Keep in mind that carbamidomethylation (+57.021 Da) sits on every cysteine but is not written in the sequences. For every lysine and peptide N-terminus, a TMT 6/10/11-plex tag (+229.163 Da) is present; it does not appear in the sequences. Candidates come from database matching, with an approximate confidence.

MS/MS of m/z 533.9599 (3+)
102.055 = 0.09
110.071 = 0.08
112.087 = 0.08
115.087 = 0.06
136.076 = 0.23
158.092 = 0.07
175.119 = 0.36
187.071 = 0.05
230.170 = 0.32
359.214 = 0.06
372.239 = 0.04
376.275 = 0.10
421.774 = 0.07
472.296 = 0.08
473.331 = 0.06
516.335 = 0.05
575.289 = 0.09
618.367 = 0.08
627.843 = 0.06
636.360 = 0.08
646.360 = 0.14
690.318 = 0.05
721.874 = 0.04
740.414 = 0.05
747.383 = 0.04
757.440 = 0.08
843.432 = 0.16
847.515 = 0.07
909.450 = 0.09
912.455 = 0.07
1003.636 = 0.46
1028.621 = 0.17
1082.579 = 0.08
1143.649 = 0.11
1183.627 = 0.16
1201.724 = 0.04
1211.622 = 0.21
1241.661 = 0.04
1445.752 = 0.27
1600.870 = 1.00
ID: ELERPGGNEITR - 0.99
Chemical formula: C64[13C]4H115N20[15N]O23
Theoretical neutral mass: 1598.8579 Da
Mass error: -0.0 ppm
Share of listed intensity explained: 34%
Backbone bonds with an ion: 6 of 11
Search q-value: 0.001
Taxon: Homo sapiens
Cleavage: one end was not made by the enzyme
Residues the ladder does not order: E3-R4, P5-N8, I10-T11
Annotated peaks: 102.055 -> Imm-E | 112.087 -> Imm-R-NH3 | 158.092 -> y1-NH3 | 175.119 -> y1 | 230.170 -> cleaved tag | 359.214 -> b1 | 472.296 -> b2 | 740.414 -> b4-NH3 | 757.440 -> b4 | 843.432 -> y8 | 1082.579 -> b8 | 1183.627 -> a9 | 1211.622 -> b9 | 1241.661 -> y11

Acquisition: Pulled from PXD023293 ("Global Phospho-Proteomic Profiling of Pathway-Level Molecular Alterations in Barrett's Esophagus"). The sample is from Homo sapiens. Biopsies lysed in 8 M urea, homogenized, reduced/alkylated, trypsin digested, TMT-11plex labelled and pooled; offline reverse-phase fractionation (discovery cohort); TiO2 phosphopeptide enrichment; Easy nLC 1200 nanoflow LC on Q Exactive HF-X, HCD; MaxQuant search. The protein sample was treated with trypsin for digestion. Acquisition instrument: Q Exactive HF-X. The software merged each recognised isotope cluster into one peak at charge 1.